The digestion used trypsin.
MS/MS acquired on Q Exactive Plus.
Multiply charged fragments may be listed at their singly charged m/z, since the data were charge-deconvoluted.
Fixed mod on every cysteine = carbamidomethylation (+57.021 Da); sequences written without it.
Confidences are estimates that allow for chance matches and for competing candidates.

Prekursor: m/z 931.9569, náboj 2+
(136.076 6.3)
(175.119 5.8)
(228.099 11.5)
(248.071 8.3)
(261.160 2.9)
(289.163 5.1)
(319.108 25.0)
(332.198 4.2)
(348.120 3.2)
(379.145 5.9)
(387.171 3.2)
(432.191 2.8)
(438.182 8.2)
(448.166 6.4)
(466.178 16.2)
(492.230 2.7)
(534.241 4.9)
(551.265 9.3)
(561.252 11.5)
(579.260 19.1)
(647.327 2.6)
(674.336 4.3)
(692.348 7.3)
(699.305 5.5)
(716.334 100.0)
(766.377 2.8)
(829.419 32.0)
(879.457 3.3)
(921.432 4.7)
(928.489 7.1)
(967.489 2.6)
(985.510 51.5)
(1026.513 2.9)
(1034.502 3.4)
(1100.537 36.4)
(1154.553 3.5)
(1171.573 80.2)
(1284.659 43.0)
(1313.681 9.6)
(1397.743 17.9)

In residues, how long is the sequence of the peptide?
A total of 17 residues.

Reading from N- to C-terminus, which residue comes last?
R, that is, arginine.

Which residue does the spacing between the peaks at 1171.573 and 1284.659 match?
A difference of 113.086 is observed; it matches leucine or isoleucine (L/I), residue mass 113.084.

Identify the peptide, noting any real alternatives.
#1 SCAFLIADGVIPSNENR [almost certain]

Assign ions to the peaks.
[(716.334, "y6"), (1171.573, "y11"), (985.510, "y9"), (1284.659, "y12"), (1100.537, "y10"), (829.419, "y7"), (319.108, "b3"), (579.260, "b5"), (1397.743, "y13"), (466.178, "b4"), (561.252, "b5-H2O"), (551.265, "a5"), (248.071, "b2"), (438.182, "a4"), (692.348, "b6"), (928.489, "y8"), (448.166, "b4-H2O"), (379.145, "int CAF"), (175.119, "y1"), (699.305, "y6-NH3"), (289.163, "y2"), (674.336, "b6-H2O"), (332.198, "int AFL"), (1154.553, "y11-NH3"), (1034.502, "b10"), (261.160, "int FL"), (492.230, "int CAFL")]

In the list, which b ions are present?
b2, b3, b4, b5, b6 and b10.

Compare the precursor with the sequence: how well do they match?
The error is 0.0 ppm, given a calculated m/z of 931.9569.

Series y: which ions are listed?
y1, y2, y6, y7, y8, y9, y10, y11, y12 and y13.

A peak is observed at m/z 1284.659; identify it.
m/z 1284.659 is assigned as y12, that is, the last 12 residues (IADGVIPSNENR), charge 1+.